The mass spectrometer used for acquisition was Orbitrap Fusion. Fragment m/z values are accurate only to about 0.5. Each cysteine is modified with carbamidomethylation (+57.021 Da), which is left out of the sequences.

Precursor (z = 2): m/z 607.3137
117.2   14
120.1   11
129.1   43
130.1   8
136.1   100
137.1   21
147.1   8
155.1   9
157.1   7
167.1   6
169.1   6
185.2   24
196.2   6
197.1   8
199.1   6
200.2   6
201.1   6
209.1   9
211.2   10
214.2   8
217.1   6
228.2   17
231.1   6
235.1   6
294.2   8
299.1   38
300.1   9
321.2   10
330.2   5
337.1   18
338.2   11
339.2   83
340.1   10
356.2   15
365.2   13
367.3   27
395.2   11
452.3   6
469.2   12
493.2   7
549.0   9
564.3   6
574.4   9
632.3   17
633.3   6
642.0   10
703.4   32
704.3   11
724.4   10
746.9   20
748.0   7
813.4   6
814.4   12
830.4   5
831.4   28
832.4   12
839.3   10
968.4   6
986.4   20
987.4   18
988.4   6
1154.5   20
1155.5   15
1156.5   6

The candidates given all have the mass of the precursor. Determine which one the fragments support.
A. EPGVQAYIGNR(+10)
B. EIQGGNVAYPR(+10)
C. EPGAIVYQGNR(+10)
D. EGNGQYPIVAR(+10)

A fits best. b and y ions matched in the spectrum: 8 for A, 2 for B, 4 for C and 2 for D.

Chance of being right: 99%
Peak assignments: 136.1 = immonium Y | 167.1 = y1-H2O+ | 185.2 = y1+ | 199.1 = a2+ | 209.1 = b2-H2O+ | 299.1 = y2+ | 339.2 = y3-NH3+ | 356.2 = y3+ | 365.2 = b4-H2O+ | 452.3 = y4-NH3+ | 469.2 = y4+ | 493.2 = b5-H2O+ | 564.3 = b6-H2O+ | 632.3 = y5+ | 633.3 = y5+ M+1 | 703.4 = y6+ | 704.3 = y6+ M+1 | 813.4 = y7-H2O+ | 814.4 = y7-NH3+ | 830.4 = a8+ | 831.4 = y7+ | 832.4 = y7+ M+1